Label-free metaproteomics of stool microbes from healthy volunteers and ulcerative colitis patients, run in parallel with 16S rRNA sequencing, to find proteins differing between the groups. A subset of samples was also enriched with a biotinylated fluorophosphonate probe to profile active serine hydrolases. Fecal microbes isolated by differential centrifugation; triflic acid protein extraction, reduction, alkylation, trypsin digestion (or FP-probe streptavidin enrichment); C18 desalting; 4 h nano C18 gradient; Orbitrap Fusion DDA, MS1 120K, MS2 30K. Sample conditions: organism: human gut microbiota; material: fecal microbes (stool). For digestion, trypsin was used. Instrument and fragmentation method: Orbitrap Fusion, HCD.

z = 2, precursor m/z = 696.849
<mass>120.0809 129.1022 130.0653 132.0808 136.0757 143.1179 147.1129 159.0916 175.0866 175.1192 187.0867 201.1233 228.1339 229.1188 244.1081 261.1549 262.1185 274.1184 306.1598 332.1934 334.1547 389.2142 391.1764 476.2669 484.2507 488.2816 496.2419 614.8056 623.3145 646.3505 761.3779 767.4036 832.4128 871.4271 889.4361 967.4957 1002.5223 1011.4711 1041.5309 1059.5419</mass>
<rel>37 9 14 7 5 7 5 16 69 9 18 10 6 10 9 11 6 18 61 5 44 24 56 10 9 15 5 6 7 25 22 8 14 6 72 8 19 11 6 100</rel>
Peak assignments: {"147.1129": "y1 +K", "261.1549": "y2 +N", "332.1934": "y3 +A", "389.2142": "y4 +G", "488.2816": "y5 +V", "646.3505": "y7 +GT", "761.3779": "y8 +D", "832.4128": "y9 +A", "889.4361": "y10 +G", "1002.5223": "y11 +L", "1059.5419": "y12 +G", "623.3145": "y13²⁺ +W", "334.1547": "b2 +FW", "391.1764": "b3 +G", "129.1022": "y1-H2O", "871.4271": "y10-H2O", "1041.5309": "y12-H2O", "614.8056": "y13-NH3²⁺", "306.1598": "a2", "201.1233": "internal TV", "228.1339": "internal GLG", "244.1081": "internal WG", "120.0809": "imm(F)", "159.0916": "imm(W)"}
Proposed peptide: FWGLGADGTVGANK
Estimated probability: 0.99
Modifications: none | Molecular formula: C63H93N17O19 | Monoisotopic mass: 1391.6834 Da | Intensity explained: 73% | Order not shown by the fragments: G8-T9